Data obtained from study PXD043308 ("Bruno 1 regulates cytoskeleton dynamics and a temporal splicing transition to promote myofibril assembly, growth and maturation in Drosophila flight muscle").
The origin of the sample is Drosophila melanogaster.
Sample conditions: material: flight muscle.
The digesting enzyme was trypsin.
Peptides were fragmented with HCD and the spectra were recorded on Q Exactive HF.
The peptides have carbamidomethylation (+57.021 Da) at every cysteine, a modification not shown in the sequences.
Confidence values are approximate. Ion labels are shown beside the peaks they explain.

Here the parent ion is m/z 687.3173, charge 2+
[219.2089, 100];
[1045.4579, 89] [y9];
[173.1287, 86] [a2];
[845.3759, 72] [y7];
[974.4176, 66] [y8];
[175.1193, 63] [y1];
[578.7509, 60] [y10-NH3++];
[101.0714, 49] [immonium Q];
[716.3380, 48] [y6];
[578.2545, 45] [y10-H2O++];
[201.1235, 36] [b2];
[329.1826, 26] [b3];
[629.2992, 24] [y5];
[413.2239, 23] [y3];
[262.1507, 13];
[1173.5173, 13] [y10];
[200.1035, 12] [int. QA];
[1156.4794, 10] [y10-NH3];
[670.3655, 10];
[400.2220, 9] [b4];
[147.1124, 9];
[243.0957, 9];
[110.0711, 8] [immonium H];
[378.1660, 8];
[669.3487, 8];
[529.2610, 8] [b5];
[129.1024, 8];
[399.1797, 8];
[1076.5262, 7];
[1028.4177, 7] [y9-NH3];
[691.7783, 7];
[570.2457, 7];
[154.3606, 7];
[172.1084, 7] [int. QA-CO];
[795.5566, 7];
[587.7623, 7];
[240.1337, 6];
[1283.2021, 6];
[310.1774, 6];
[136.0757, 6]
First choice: SLQAEESSETHR
Confidence: 99%
Monoisotopic mass: 1372.6219 Da; Error: -1.3 ppm; Backbone bonds with an ion: 8 of 11; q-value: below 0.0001; Neutral mass: 1372.620 Da